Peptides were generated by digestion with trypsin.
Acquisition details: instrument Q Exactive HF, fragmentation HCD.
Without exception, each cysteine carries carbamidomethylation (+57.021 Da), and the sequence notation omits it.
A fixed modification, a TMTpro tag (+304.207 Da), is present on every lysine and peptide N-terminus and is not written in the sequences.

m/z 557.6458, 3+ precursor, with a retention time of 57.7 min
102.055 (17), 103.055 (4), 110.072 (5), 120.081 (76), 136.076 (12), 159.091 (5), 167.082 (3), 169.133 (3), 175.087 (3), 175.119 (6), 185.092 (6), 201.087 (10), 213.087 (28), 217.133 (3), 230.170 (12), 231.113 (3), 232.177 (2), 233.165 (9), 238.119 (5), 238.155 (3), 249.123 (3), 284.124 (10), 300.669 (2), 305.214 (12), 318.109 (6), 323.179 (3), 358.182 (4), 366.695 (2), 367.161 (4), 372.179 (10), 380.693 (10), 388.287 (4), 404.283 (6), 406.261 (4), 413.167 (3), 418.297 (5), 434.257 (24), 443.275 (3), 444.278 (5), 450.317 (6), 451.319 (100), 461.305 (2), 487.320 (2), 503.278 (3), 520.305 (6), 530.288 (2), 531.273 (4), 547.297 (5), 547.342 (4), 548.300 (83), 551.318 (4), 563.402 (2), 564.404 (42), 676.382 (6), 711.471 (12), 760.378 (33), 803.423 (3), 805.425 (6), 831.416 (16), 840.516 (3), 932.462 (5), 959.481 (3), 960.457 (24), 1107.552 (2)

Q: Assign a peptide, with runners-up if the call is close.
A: ENPDAEFIK
Match confidence: 99%

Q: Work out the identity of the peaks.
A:
* 451.32 = y1
* 564.40 = y2
* 711.47 = y3
* 840.52 = y4
* 434.26 = b1
* 548.30 = b2
* 760.38 = b4
* 831.42 = b5
* 960.46 = b6
* 530.29 = b2-H2O
* 531.27 = b2-NH3
* 406.26 = a1
* 520.31 = a2
* 803.42 = a5
* 932.46 = a6
* 185.09 = PD-CO internal
* 201.09 = AE internal
* 213.09 = PD internal
* 284.12 = PDA internal
* 413.17 = PDAE internal
* 102.06 = immonium E
* 120.08 = immonium F
* 305.21 = intact tag